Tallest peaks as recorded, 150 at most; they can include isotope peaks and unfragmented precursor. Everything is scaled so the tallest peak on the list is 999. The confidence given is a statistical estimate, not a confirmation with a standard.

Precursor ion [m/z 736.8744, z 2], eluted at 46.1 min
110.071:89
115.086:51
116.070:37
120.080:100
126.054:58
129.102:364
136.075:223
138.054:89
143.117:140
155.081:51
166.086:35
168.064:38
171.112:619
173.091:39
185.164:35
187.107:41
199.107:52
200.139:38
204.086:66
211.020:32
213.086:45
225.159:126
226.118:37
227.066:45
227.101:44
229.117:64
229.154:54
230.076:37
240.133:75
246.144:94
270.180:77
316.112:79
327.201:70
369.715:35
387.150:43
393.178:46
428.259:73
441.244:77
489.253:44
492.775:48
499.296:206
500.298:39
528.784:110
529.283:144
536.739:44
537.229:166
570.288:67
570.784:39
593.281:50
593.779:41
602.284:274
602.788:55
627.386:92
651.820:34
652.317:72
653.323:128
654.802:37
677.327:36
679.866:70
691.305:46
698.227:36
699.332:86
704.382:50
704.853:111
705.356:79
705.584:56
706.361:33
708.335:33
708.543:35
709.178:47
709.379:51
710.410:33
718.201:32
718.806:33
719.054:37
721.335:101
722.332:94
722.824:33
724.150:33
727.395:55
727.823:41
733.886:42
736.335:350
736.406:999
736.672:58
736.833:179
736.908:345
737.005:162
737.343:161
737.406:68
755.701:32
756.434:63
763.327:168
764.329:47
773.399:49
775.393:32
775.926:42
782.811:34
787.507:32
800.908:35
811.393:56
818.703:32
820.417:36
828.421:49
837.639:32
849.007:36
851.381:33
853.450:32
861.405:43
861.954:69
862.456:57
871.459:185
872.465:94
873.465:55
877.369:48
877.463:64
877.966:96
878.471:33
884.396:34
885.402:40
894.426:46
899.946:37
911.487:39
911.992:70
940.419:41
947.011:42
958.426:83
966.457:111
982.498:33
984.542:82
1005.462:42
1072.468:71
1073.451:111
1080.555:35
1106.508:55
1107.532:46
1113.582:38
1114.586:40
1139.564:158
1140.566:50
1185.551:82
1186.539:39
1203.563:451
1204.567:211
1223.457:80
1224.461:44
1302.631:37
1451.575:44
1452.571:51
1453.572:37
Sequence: VAVPTKNPDGTM(ox)NL (0.99)
PTMs: oxidation on M12; Elemental formula: C62H105N17O22S; Theoretical neutral mass: 1471.7341 Da; Backbone bonds with an ion: 8 of 13; From protein: SUMO-conjugating enzyme UBC9 (UBE2I, P63279); Residues: 25-38; Precursor neutral mass: 1471.734 Da
Assignments: 143.117 -> a2, 171.112 -> b2, 229.117 -> y2-NH3, 246.144 -> y2, 270.180 -> b3, 327.201 -> internal-PTK, 393.178 -> y3, 441.244 -> internal-PTKN, 570.288 -> y11-CH4SO 2+, 593.281 -> y11-H2O 2+, 593.779 -> y11-H2O 2+ isotope, 602.284 -> y11 2+, 602.788 -> y11 2+ isotope, 651.820 -> y12 2+, 653.323 -> internal-PTKNPD, 699.332 -> y7-CH4SO, 710.410 -> b7, 763.327 -> y7, 764.329 -> y7 isotope, 877.369 -> y8, 1005.462 -> y9, 1080.555 -> b11, 1106.508 -> y10, 1139.564 -> y11-CH4SO, 1140.566 -> y11-CH4SO isotope, 1185.551 -> y11-H2O, 1186.539 -> y11-NH3, 1203.563 -> y11, 1204.567 -> y11 isotope, 1302.631 -> y12

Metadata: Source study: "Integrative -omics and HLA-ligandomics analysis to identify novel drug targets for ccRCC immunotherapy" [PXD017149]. The biological source of the sample is Homo sapiens. Sample conditions: material: tumor tissue; clinical group: clear cell renal cell carcinoma; extract: HLA class II peptides (Tü39 and L243 immunoprecipitation). The spectra come from peptides that were not subjected to protease digestion. The measurements used LTQ Orbitrap as the mass spectrometer and HCD for fragmentation.